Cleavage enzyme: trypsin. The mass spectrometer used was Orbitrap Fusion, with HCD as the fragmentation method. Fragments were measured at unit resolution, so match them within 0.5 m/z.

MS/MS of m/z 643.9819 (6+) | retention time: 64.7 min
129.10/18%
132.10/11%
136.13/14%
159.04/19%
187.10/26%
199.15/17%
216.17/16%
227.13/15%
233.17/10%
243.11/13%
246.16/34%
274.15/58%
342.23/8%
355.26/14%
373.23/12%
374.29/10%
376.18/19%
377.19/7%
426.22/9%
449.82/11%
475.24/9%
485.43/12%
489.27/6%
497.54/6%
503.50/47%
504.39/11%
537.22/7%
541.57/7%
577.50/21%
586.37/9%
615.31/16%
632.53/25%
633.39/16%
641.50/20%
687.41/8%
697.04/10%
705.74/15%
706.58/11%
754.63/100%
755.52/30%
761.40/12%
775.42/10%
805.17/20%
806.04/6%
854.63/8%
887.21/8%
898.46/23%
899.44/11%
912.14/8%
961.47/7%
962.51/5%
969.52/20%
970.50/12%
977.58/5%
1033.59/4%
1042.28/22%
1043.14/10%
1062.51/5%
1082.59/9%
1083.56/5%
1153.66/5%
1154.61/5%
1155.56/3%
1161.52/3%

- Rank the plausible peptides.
  SWVNQMESQTGEASKLPYDVTPEQALAHEEVKTR (0.99)

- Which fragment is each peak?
  imm(Y) (136.13); imm(W) (159.04); a(2) (246.16); b(2) (274.15); b(3)-18 (355.26); b(3) (373.23); y(7)^2 (449.82); y(8)^2 or y(4)-18 (485.43); y(4) (503.50); y(4) iso1 (504.39); y(10)^2 (577.50); b(5) (615.31); y(5) (632.53); y(13)^2 (754.63); y(6) (761.40); y(14)^2 (805.17); y(15)^2 (854.63); y(7) (898.46); y(7) iso1 (899.44); y(16)^2 (912.14); y(8) (969.52); y(8) iso1 (970.50); y(18)^2 (1042.28); a(9) (1062.51); y(9) (1082.59); y(9) iso1 (1083.56); y(10) (1153.66); y(10) iso1 (1154.61)

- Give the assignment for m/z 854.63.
  At m/z 854.63: y(15)^2, corresponding to the last 15 residues (VTPEQALAHEEVKTR), charge 2+.

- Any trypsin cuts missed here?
  2, namely after K15 and K32.